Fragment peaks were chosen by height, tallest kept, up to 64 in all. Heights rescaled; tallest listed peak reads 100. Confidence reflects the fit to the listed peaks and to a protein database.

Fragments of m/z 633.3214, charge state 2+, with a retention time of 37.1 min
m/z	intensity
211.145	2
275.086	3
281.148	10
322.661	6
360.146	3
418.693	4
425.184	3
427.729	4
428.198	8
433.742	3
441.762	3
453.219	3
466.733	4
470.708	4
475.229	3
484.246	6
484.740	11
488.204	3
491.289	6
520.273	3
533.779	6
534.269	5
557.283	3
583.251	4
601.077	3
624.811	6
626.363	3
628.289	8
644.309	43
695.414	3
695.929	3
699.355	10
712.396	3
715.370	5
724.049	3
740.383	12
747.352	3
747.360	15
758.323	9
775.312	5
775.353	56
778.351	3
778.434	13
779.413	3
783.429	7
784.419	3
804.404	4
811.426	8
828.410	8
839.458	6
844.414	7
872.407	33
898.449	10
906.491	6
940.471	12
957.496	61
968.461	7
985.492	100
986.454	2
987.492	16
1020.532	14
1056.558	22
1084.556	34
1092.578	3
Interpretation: SSANQRMPLVY
Confidence: very strong, 99%
Modified residues: none
Molecular formula: C54H88N16O17S
Monoisotopic mass: 1264.6234 Da
Intensity explained: 72%
Bonds covered: 8 of 10
Neutral mass: 1264.628 Da
Order not shown by the fragments: S1-A3
Peak identities:
211.145 int(PL)
281.148 y2
322.661 b6^2+
360.146 b4
428.198 b8-NH3^2+
484.246 b9-H2O^2+
484.740 b9-NH3^2+
488.204 b5
491.289 y4
533.779 b10-H2O^2+
534.269 b10-NH3^2+
624.811 precursor-NH3^2+
644.309 b6
747.360 a7
758.323 b7-NH3
775.353 b7
778.434 y6
844.414 a8
872.407 b8
906.491 y7
957.496 a9
968.461 b9-NH3
985.492 b9
1020.532 y8
1056.558 a10
1084.556 b10

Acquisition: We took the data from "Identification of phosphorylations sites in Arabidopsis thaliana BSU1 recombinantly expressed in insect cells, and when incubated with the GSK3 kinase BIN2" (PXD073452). Taxon: Arabidopsis thaliana. Digestion enzyme: chymotrypsin.